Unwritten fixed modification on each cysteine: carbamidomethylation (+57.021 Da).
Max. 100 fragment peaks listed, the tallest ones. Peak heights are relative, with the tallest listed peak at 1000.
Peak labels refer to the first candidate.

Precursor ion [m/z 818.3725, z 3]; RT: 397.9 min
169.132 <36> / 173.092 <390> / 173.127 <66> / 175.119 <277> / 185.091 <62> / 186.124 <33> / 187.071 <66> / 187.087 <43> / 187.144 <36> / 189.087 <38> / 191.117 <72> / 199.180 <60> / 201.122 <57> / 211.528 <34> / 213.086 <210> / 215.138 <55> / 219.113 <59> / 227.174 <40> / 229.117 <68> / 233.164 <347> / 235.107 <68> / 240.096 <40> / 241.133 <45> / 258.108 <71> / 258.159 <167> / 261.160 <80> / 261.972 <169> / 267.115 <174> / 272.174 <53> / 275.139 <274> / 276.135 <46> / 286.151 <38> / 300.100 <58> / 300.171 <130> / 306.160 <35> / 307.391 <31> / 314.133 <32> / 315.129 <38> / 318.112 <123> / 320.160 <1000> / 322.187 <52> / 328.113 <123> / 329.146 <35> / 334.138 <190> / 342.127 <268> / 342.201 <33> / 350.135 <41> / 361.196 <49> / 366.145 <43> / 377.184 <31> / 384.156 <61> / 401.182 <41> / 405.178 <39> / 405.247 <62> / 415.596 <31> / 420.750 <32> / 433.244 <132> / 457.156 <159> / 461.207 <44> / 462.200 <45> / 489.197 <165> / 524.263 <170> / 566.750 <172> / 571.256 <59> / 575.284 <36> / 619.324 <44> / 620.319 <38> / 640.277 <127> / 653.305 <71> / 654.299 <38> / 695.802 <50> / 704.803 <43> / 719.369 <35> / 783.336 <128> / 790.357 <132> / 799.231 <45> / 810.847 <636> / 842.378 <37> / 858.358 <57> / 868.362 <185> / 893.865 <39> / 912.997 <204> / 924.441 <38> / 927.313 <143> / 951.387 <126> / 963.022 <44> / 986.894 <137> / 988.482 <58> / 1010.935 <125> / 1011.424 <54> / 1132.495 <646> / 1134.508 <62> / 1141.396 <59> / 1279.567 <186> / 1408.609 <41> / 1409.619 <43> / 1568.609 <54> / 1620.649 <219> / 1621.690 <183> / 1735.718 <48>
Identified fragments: 173.092 b2, 175.119 y1, 185.091 int(DP-CO), 191.117 int(AF-CO), 213.086 int(DP), 219.113 int(AF), 233.164 int(FI-CO), 261.160 int(FI), 272.174 int(IW-CO), 300.171 int(IW), 320.160 b3, 328.113 int(DPD), 342.127 int(PDE), 361.196 y2, 401.182 int(WVD), 405.247 a4, 433.244 b4, 457.156 int(DPDE), 461.207 y6²⁺, 489.197 int(PDEF), 524.263 y3, 566.750 y8²⁺, 619.324 b5, 640.277 y9²⁺, 653.305 y4, 695.802 y10-H2O²⁺, 704.803 y10²⁺, 790.357 y5, 810.847 y12²⁺, 868.362 y13²⁺, 1010.935 y15²⁺, 1132.495 y8, 1279.567 y9, 1408.609 y10, 1409.619 y10 M+1, 1735.718 y13
Call: TAFIWVDPDEFPNMHEYWR (99%)
Modified residues: none; Precursor mass error: +0.4 ppm; Matched intensity: 59%; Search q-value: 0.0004; From protein: Calsequestrin (TRIADDRAFT_56011, B3RTQ7); Precursor neutral mass: 2452.096 Da

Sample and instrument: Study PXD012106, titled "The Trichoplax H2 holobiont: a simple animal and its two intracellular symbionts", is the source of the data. The sample originates from Trichoplax sp. H2. Recorded for this sample: material: whole animals. The sample was digested using trypsin. Instrument = Q Exactive; fragmentation = HCD.